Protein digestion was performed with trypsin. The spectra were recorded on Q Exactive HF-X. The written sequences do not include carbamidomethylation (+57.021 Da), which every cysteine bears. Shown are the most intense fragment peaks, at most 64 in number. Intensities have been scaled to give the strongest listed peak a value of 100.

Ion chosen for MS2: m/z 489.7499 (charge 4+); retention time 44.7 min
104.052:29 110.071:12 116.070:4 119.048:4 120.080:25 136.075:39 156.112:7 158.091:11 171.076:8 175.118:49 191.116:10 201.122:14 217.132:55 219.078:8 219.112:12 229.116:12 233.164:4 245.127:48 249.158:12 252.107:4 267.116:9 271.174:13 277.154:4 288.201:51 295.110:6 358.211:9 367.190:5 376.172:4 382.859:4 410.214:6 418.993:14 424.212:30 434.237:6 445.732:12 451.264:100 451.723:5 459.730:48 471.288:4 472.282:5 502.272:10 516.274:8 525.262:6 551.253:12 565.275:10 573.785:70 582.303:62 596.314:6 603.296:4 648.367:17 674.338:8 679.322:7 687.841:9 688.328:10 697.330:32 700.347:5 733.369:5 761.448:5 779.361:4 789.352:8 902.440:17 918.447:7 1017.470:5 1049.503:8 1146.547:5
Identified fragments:
- y1, 175.12
- y2, 288.20
- y3, 451.26
- y4, 582.30
- y5, 697.33
- b2, 245.13
- b3, 358.21
- b5, 596.31
- b6, 733.37
- b6²⁺, 367.19
- b7²⁺, 424.21
- b8, 918.45
- b8²⁺, 459.73
- b9²⁺, 516.27
- b10²⁺, 573.79
- b10³⁺, 382.86
- b12²⁺, 687.84
- y1-NH3, 158.09
- y2-NH3, 271.17
- y3-NH3, 434.24
- y4-NH3, 565.28
- y5-H2O, 679.32
- y10-H2O²⁺, 603.30
- a2, 217.13
- int LD-CO, 201.12
- int LD, 229.12
- int YL-CO, 249.16
- int HN, 252.11
- int MY-CO, 267.12
- int YL, 277.15
- int MY, 295.11
- int THH, 376.17
- imm. M, 104.05
- imm. H, 110.07
- imm. F, 120.08
- imm. Y, 136.08
Peptide call: PFITHHNALDIDMYLR
Confidence in the match: 99%
Mods: none
Molecular formula: C89H134N24O24S
Calculated mass: 1954.9724 Da
Precursor error: -0.9 ppm
Matched intensity: 79%
Backbone bonds with an ion: 13 of 15
Neutral mass: 1954.970 Da